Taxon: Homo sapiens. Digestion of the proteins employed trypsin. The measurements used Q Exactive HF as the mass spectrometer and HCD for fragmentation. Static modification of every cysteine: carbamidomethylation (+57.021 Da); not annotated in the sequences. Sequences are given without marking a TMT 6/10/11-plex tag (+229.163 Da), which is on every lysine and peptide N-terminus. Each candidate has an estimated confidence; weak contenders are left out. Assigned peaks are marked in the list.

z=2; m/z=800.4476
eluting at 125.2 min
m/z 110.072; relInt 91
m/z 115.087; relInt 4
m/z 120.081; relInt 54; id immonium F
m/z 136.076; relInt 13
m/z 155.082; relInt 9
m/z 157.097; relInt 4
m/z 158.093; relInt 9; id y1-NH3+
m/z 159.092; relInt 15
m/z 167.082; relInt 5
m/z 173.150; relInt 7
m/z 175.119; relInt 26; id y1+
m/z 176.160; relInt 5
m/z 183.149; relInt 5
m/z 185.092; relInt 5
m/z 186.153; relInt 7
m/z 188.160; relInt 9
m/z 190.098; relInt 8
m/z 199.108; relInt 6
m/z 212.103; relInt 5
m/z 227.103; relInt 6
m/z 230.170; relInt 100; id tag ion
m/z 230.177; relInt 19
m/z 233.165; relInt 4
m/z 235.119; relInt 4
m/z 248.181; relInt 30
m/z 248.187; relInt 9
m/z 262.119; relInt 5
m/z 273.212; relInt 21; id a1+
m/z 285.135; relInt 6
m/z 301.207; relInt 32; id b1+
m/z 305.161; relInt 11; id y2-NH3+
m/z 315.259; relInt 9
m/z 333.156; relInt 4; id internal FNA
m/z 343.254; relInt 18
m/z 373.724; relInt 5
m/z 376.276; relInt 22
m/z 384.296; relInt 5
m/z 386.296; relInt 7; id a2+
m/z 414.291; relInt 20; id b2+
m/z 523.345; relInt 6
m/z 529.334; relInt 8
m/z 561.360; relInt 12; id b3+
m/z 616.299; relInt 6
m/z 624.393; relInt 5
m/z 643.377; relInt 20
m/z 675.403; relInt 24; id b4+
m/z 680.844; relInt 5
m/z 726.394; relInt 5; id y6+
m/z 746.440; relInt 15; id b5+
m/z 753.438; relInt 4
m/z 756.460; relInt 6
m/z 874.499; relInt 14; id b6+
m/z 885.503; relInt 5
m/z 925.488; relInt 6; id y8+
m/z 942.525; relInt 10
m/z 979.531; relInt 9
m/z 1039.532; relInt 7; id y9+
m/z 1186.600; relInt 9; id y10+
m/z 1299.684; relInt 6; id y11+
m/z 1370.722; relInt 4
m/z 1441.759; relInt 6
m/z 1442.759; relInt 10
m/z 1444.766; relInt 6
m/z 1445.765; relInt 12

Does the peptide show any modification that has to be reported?
No, none to report.

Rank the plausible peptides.
ALFNAQFGSIFR [almost certain, 99%]

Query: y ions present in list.
y1, y6, y8, y9, y10 and y11.

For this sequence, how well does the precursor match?
Theoretical m/z 800.4459; mass error +2.2 ppm.

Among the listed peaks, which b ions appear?
b1, b2, b3, b4, b5 and b6.

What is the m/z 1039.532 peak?
mz=1039.532; ion=y9+; description=the last 9 residues (NAQFGSIFR), charge 1+